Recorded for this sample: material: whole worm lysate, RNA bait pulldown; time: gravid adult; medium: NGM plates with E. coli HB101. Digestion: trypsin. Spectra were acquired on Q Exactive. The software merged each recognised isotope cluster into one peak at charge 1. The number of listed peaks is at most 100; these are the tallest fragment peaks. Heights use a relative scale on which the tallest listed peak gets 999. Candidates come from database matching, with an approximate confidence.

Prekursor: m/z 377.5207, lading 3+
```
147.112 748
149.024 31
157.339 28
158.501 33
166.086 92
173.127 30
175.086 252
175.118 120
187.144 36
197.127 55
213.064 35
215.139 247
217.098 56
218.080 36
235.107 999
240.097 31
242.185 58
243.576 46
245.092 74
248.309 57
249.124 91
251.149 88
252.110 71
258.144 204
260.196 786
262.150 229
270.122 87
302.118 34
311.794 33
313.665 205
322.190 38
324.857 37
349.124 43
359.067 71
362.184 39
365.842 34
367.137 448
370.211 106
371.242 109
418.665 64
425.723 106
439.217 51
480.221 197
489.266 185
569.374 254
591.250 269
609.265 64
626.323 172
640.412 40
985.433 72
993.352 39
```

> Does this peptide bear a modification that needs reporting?
The answer is no.

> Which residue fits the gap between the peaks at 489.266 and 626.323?
Subtraction gives 137.057, which matches the residue mass of histidine (H) (137.059).

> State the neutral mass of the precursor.
1129.540 Da = 3 × (m/z − 1.00728).

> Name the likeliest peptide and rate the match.
DFELHNDIK
Estimated confidence: 0.99

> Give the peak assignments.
{"y1": 147.112, "y2": 260.196, "y4": 489.266, "y5": 626.323, "y5^2": 313.665, "y6^2": 370.211, "y2-H2O": 242.185, "y7-H2O^2": 425.723, "b2-H2O": 245.092, "a2": 235.107, "internal LH": 251.149, "internal HN": 252.110, "internal HND": 367.137, "internal LHND": 480.221}

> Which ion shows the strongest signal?
Ion: a2. m/z: 235.107. Corresponds to the first 2 residues (DF), charge 1+, minus CO.

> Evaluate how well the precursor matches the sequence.
-0.1 ppm, based on a calculated m/z of 377.5207.

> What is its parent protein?
Mediator of RNA polymerase II transcription subunit 13 (let-19, Q93442), residues 683 to 691.

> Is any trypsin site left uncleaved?
The peptide contains none.